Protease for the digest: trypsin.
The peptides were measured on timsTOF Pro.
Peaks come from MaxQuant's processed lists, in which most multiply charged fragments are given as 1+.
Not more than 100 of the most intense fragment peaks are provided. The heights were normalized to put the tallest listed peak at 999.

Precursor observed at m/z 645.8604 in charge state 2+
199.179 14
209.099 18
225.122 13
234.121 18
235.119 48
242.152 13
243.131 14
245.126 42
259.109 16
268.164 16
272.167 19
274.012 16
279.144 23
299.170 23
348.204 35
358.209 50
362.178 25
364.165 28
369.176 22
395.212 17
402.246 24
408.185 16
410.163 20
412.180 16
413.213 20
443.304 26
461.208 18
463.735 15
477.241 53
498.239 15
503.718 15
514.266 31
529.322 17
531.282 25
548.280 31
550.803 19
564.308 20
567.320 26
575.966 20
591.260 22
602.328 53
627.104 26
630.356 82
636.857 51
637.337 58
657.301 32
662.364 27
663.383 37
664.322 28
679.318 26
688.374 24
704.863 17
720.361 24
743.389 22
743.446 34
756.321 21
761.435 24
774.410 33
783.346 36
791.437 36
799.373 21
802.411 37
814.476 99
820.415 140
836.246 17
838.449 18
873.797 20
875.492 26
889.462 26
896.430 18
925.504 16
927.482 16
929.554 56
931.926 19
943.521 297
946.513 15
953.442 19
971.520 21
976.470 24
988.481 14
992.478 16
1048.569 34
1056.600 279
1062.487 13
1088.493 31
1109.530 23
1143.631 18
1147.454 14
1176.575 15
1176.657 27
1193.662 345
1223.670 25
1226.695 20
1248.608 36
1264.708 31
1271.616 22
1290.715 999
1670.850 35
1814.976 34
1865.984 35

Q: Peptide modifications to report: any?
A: No modifications to list.

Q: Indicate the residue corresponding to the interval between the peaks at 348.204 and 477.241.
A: A difference of 129.037 is observed; it matches glutamate (E), residue mass 129.043.

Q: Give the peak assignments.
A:
- 1290.715: precursor
- 1193.662: y10
- 943.521: y8
- 1056.600: y9
- 814.476: y7
- 630.356: y5
- 637.337: precursor-NH3++
- 477.241: b4
- 636.857: precursor-H2O++
- 235.119: b2
- 348.204: b3
- 743.446: y6
- 548.280: b5
- 514.266: y4-NH3
- 1176.657: y10-NH3
- 889.462: b8
- 531.282: y4
- 402.246: y3
- 925.504: y8-H2O

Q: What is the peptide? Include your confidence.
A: PHLEAIVENLR (confidence 99%)